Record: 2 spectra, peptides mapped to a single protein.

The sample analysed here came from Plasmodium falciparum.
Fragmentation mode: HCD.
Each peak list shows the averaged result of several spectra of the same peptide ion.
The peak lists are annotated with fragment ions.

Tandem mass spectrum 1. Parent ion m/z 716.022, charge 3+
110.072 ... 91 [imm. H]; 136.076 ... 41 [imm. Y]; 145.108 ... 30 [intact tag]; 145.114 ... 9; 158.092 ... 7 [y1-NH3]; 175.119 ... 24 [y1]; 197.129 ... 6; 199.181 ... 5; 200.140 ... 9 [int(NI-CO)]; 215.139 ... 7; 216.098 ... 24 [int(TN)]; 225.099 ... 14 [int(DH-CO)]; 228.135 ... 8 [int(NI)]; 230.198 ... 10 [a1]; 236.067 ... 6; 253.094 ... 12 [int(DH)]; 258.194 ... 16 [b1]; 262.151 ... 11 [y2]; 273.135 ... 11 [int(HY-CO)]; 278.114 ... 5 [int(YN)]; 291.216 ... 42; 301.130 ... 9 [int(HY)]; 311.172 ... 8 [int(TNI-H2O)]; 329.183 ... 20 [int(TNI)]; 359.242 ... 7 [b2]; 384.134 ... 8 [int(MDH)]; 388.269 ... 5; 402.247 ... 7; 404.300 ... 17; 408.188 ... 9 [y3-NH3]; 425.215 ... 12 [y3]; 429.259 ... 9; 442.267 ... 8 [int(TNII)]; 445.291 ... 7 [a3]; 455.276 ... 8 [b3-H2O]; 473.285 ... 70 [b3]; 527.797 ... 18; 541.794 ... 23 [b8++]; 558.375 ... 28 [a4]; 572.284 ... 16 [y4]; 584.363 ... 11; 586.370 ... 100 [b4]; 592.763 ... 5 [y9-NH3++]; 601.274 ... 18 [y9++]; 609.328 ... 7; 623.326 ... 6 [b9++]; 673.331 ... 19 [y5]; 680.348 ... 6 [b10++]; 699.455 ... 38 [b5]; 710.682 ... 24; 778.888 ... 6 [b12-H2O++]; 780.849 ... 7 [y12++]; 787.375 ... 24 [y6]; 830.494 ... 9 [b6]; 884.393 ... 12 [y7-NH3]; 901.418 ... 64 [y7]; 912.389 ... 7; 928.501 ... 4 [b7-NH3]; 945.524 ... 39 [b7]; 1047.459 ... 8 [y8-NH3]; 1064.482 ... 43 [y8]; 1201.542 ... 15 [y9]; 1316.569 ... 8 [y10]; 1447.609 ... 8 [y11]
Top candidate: [iTRAQ4plex]-LTNIIMDHYNNTFYSR
Match confidence: 0.99

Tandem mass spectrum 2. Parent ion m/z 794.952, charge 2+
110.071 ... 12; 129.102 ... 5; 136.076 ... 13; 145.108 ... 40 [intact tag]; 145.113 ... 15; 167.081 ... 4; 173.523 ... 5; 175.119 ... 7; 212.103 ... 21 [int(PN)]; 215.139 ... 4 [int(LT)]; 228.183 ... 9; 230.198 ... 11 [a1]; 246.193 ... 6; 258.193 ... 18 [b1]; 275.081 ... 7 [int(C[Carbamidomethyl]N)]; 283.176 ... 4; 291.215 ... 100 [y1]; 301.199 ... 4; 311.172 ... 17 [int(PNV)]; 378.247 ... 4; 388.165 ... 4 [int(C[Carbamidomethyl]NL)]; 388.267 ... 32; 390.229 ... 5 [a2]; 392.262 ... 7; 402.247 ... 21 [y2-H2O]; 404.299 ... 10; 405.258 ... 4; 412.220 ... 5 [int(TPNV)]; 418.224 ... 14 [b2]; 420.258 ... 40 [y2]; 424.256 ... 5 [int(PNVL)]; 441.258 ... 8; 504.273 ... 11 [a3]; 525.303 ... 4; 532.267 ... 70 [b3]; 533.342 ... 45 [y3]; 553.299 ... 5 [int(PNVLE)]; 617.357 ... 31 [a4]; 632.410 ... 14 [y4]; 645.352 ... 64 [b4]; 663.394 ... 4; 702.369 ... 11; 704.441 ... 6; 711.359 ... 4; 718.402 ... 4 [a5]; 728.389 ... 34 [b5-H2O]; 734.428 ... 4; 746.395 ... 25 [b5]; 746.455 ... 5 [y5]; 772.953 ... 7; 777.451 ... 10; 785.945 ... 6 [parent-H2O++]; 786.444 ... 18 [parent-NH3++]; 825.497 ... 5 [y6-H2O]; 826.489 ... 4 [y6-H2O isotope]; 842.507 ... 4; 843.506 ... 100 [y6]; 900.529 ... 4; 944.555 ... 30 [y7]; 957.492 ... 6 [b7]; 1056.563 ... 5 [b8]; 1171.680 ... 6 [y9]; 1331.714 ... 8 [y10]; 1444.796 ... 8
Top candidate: [iTRAQ4plex]-LC[Carbamidomethyl]NLTPNVLEK[iTRAQ4plex]
Match confidence: 0.99

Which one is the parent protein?
Merozoite surface protein P12 (PF12, C6KSX0).

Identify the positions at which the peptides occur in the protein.
LCNLTPNVLEK (52-62), LTNIIMDHYNNTFYSR (256-271).

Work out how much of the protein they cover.
They cover 8% of the protein, 27 of its 347 residues.